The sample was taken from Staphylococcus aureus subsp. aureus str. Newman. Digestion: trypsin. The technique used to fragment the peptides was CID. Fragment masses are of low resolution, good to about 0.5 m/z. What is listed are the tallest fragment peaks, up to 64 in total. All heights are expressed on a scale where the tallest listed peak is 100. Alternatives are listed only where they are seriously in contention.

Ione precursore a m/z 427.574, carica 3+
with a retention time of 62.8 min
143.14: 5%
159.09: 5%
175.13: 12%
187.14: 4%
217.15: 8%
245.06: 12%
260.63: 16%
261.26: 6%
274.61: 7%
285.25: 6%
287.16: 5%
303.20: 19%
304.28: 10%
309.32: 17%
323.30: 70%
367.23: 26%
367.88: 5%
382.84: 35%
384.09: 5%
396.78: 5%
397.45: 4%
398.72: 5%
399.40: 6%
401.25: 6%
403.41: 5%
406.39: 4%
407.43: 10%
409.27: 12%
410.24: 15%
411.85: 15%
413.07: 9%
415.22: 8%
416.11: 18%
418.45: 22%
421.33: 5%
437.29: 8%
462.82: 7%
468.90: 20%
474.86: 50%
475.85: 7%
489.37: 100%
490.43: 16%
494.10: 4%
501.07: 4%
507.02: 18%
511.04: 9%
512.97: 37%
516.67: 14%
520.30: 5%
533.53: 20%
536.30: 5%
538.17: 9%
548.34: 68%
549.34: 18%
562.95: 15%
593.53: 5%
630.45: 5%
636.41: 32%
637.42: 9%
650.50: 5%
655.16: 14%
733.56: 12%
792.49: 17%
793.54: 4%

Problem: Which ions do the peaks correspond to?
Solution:
immonium W	159.09
y1	175.13
b4^2	274.61
y2-18	285.25
b2-17	287.16
y2	303.20
b5^2	323.30
y5^2	367.23
b6^2	396.78
b3	401.25
y3	489.37
y3+i	490.43
b4	548.34
b4+i	549.34
y4	636.41
y4+i	637.42
y5	733.56
b6	792.49
b6+i	793.54

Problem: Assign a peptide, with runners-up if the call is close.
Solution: FRPFPFWKR
How sure: 99%

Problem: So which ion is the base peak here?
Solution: Identity of m/z 489.37: y3 - the last 3 residues (WKR), charge 1+.

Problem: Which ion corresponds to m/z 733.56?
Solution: The ion y5 gives the peak at m/z 733.56; it corresponds to the last 5 residues (PFWKR), charge 1+.

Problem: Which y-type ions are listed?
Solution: y1, y2, y3, y4 and y5.